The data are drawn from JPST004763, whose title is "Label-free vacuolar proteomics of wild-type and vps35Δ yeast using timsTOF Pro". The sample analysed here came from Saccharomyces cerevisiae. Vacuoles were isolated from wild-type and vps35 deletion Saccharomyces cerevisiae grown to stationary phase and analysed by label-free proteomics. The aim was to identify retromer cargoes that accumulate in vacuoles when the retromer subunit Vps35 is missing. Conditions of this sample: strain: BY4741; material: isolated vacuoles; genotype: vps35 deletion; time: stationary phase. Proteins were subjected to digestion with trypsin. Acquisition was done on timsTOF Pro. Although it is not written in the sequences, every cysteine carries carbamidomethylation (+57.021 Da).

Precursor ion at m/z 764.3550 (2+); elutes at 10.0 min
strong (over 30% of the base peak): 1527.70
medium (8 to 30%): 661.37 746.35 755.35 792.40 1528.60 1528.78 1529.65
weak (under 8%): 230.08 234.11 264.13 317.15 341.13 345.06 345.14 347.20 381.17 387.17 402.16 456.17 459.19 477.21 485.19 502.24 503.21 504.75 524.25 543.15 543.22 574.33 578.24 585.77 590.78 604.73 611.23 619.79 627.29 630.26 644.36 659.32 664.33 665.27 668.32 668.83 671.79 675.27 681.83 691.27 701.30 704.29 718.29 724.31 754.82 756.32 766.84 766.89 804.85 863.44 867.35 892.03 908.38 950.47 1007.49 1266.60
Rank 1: SSSTGTGSAMSGGLATR, probability 99%
Modifications: none
Chemical formula: C58H102N20O26S
Error: -2.6 ppm
Backbone bonds with an ion: 8 of 16
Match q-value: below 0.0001
Source protein: Protein BIM1 (BIM1, P40013)
Location: 147-163
Protein's organism: Saccharomyces cerevisiae
Fragment matches: {"y3": 347.20, "y6": 574.33, "y7": 661.37, "y8": 792.40, "y9": 863.44, "y10": 950.47, "y11": 1007.49, "y14": 1266.60, "b7": 578.24, "b8": 665.27, "b10": 867.35, "y15-H2O++": 668.32, "b4-H2O": 345.14, "b5-H2O": 402.16, "b6-H2O": 503.21, "b9-H2O": 718.29, "a3": 234.11, "prec-H2O++": 755.35, "prec": 1527.70, "int TGTG": 317.15}